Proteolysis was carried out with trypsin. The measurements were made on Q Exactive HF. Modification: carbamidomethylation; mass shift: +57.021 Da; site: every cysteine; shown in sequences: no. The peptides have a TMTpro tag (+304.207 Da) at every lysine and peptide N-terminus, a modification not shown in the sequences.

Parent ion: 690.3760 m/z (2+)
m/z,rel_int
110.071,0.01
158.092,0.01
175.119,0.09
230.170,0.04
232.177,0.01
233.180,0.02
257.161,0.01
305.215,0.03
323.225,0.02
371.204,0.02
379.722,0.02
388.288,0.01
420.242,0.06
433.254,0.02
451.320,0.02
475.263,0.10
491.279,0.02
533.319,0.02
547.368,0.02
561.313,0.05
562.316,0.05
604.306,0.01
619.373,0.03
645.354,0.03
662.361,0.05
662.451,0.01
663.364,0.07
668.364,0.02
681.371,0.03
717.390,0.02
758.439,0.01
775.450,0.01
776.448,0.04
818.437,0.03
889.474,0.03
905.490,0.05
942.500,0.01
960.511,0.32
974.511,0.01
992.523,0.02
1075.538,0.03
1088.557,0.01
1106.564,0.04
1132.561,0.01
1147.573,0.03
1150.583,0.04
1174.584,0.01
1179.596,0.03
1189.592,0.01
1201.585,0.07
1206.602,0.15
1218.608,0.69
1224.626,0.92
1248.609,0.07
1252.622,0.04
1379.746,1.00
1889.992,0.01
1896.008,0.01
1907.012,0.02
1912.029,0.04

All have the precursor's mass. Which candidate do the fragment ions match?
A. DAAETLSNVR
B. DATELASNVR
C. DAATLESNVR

It is C, DAATLESNVR. The b and y ion matches total 11 for A, 9 for B and 15 for C.

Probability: 0.99
Peaks accounted for: 158.092 (y1-NH3); 175.119 (y1); 257.161 (y2-NH3); 305.215 (cleaved tag); 371.204 (y3-NH3); 420.242 (b1); 475.263 (y4); 491.279 (b2); 562.316 (b3); 604.306 (y5); 645.354 (b4-H2O); 663.364 (b4); 681.371 (prec-H2O++); 717.390 (y6); 758.439 (b5-H2O); 776.448 (b5); 818.437 (y7); 889.474 (y8); 905.490 (b6); 942.500 (y9-H2O); 960.511 (y9); 974.511 (b7-H2O); 992.523 (b7); 1088.557 (b8-H2O); 1106.564 (b8); 1379.746 (prec)